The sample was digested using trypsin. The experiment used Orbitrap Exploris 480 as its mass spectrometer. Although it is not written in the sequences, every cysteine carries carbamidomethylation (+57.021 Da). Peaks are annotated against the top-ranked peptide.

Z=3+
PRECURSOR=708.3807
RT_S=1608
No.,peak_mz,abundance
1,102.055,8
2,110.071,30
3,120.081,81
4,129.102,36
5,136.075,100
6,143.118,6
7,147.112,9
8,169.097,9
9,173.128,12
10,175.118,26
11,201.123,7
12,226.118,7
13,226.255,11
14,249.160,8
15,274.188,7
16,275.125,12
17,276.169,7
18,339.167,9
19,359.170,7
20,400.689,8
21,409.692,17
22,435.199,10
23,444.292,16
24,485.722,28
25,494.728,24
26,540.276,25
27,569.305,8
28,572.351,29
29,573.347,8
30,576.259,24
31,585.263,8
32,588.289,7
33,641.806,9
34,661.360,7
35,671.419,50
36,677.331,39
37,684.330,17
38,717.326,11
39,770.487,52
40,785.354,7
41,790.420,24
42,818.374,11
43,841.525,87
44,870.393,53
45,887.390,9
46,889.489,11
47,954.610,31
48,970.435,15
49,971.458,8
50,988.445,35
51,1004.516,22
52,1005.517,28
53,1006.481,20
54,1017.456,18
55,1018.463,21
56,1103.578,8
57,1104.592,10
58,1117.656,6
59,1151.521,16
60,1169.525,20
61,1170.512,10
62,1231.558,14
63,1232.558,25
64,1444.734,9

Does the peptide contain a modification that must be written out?
None to report.

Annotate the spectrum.
175.118 y1; 274.188 y2; 444.292 y4; 572.351 y5; 671.419 y6; 770.487 y7; 841.525 y8; 954.610 y9; 889.489 y16²⁺; 275.125 b2; 588.289 b5; 717.326 b6; 359.170 b6²⁺; 818.374 b7; 409.692 b7²⁺; 1169.525 b10; 585.263 b10²⁺; 641.806 b11²⁺; 677.331 b12²⁺; 400.689 b7-H2O²⁺; 887.390 b8-H2O; 988.445 b9-H2O; 494.728 b9-H2O²⁺; 1151.521 b10-H2O; 576.259 b10-H2O²⁺; 102.055 imm E; 110.071 imm H; 136.075 imm Y

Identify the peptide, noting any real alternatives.
HHAIEETSTYIAVVQAVVR (firm)
Probably co-isolated: RLSPDDADFVDVLHTYTR/3 at m/z 707.35, with 276.169 y2; 540.276 y4; 569.305 b5; 684.330 b6; 790.420 y6; 870.393 b8; 1004.516 y8; 1017.456 b9; 1103.578 y9; 1231.558 b11